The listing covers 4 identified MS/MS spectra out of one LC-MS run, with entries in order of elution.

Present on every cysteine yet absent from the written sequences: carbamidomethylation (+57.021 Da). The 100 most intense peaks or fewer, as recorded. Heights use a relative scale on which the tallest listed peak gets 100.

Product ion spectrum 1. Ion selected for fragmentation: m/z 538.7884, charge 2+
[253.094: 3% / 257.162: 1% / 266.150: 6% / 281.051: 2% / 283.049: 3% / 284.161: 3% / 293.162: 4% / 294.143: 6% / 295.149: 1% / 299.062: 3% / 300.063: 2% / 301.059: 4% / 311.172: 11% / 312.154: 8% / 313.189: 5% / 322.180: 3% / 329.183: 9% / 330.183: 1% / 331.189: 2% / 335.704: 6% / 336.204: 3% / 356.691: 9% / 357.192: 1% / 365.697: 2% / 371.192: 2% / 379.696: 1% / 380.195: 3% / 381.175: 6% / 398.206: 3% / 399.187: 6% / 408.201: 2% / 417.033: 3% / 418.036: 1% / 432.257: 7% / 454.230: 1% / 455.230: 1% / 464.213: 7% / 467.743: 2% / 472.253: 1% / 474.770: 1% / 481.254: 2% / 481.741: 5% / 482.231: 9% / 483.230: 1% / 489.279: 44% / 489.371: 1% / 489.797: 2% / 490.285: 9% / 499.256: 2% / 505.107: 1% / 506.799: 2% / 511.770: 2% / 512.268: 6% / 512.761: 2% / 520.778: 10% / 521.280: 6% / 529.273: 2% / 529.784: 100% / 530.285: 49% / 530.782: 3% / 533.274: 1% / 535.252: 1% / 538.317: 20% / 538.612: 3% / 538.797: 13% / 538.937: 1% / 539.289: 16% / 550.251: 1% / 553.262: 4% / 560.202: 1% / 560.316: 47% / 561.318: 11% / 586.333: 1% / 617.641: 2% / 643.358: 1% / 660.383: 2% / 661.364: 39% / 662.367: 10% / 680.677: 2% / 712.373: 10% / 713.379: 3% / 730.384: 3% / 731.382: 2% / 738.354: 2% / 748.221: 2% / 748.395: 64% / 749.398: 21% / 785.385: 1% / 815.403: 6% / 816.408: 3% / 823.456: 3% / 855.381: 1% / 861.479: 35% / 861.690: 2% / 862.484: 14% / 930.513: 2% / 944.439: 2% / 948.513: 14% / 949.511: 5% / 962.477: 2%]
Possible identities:
1. QSLSTAGGTVR, probability 0.99
Theoretical neutral mass: 1075.5622 Da
Mass error: +0.1 ppm
Bonds covered: 7 of 10
Observed mass: 1075.562 Da
Assigned peaks: 432.257 y4 | 489.279 y5 | 560.316 y6 | 661.364 y7 | 331.189 y7^2 | 748.395 y8 | 861.479 y9 | 948.513 y10 | 329.183 b3 | 257.162 y2-NH3 | 472.253 y5-NH3 | 643.358 y7-H2O | 322.180 y7-H2O^2 | 730.384 y8-H2O | 365.697 y8-H2O^2 | 311.172 b3-H2O | 312.154 b3-NH3 | 398.206 b4-H2O | 399.187 b4-NH3 | 499.256 b5-H2O | 785.385 b9-H2O | 529.784 precursor-H2O^2 | 330.183 b3 13C | 490.285 y5 13C | 530.285 precursor-H2O^2 13C | 530.782 precursor-H2O^2 13C2 | 561.318 y6 13C | 662.367 y7 13C | 731.382 y8-H2O 13C | 749.398 y8 13C | 862.484 y9 13C | 949.511 y10 13C

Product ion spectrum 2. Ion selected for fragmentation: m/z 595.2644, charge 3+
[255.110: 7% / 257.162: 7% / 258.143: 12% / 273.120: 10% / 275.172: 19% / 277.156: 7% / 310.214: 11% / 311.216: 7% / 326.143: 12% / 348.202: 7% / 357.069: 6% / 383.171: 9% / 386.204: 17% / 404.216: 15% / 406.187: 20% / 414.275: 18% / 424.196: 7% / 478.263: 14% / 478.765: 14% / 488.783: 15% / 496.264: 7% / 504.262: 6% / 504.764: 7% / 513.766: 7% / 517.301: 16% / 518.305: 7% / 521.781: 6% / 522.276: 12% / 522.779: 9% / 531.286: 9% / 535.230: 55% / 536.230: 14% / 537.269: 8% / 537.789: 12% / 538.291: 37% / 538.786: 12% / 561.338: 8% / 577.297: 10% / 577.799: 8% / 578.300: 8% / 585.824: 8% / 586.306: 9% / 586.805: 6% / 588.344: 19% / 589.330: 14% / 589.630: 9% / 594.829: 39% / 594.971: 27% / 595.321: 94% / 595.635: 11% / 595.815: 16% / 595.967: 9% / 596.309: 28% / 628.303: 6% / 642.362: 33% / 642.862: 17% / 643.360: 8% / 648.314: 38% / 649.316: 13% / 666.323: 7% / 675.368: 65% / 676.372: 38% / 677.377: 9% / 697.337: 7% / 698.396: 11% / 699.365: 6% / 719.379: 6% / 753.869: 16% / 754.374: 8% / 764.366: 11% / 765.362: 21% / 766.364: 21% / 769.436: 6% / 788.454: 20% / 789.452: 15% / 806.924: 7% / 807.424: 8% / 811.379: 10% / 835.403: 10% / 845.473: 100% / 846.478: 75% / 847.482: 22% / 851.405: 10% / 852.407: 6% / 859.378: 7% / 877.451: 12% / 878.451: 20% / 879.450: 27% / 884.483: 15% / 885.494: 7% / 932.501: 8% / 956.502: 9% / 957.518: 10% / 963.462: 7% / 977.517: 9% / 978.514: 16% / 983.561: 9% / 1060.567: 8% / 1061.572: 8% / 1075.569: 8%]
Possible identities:
1. TVLEDGEDNYLEACR, probability 0.90
Theoretical neutral mass: 1782.7730 Da
Mass error: -0.9 ppm
Bonds covered: 4 of 14
Observed mass: 1782.771 Da
Assigned peaks: 406.187 y3 | 535.230 y4 | 648.314 y5 | 811.379 y6 | 536.230 y4 13C | 649.316 y5 13C

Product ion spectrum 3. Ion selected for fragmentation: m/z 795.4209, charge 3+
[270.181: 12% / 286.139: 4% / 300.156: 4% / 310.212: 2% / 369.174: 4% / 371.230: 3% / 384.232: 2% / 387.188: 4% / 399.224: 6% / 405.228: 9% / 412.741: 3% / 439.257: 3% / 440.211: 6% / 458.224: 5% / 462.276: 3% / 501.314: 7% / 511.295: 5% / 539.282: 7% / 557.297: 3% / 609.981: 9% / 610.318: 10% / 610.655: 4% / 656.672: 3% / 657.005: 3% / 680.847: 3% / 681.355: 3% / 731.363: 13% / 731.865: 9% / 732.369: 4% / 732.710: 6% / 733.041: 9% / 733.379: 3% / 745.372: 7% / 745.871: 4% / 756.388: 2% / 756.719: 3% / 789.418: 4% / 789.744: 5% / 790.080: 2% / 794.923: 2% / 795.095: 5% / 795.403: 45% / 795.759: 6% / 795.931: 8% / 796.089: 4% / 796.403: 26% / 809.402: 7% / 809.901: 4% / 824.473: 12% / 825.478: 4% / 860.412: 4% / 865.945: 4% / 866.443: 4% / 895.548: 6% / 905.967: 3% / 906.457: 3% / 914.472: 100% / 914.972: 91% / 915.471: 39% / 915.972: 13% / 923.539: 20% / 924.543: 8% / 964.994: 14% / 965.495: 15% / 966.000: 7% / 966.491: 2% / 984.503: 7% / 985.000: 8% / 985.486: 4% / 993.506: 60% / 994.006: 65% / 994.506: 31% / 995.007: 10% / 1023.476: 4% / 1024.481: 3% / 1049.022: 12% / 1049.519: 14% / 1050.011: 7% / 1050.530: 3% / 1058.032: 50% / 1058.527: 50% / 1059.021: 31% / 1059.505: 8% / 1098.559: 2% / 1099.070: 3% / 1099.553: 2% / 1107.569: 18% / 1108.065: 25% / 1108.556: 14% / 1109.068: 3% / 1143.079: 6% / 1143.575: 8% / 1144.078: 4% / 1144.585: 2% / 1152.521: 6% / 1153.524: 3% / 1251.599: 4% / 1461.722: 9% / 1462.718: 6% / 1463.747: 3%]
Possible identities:
1. RQVLAAGAGVPLVEYDEDPKTR, probability 0.99
Theoretical neutral mass: 2383.2496 Da
Mass error: -3.6 ppm
Bonds covered: 10 of 21
Observed mass: 2383.241 Da
Assigned peaks: 501.314 y4 | 745.372 y6 | 860.412 y7 | 1023.476 y8 | 1152.521 y9 | 1251.599 y10 | 1461.722 y12 | 731.363 y12^2 | 809.402 y14^2 | 384.232 b3 | 824.473 b9 | 412.741 b9^2 | 923.539 b10 | 462.276 b10^2 | 300.156 y5-NH3^2 | 895.548 a10 | 789.418 precursor-H2O^3 | 310.212 VPL internal | 439.257 PLVE internal | 731.865 y12^2 13C | 732.369 y12^2 13C2 | 809.901 y14^2 13C | 825.478 b9 13C | 924.543 b10 13C | 1024.481 y8 13C | 1153.524 y9 13C | 1462.718 y12 13C

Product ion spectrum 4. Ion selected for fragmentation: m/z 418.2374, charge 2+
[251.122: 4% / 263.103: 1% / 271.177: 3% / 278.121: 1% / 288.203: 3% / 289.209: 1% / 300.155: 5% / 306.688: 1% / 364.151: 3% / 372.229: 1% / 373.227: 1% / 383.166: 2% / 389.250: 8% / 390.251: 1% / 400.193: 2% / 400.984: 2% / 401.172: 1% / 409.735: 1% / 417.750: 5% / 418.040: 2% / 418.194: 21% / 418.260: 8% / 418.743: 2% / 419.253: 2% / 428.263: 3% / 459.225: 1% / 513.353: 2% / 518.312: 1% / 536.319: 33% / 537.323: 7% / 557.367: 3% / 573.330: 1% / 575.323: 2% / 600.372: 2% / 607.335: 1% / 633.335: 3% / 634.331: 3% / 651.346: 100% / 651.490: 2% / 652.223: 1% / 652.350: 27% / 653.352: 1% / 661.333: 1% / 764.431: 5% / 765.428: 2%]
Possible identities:
1. ALDFTLR, probability 0.99
Theoretical neutral mass: 834.4600 Da
Mass error: +0.4 ppm
Bonds covered: 5 of 6
Observed mass: 834.460 Da
Assigned peaks: 288.203 y2 | 389.250 y3 | 536.319 y4 | 651.346 y5 | 764.431 y6 | 300.155 b3 | 271.177 y2-NH3 | 518.312 y4-H2O | 633.335 y5-H2O | 263.103 DF internal | 364.151 DFT internal | 289.209 y2 13C | 390.251 y3 13C | 537.323 y4 13C | 652.350 y5 13C | 653.352 y5 13C2 | 765.428 y6 13C

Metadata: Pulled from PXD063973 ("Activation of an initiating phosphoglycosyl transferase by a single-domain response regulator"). The sample was taken from Myxococcus xanthus DK 1622. Proteins were subjected to digestion with trypsin. Peptides were fragmented with HCD and the spectra were recorded on Orbitrap Exploris 480.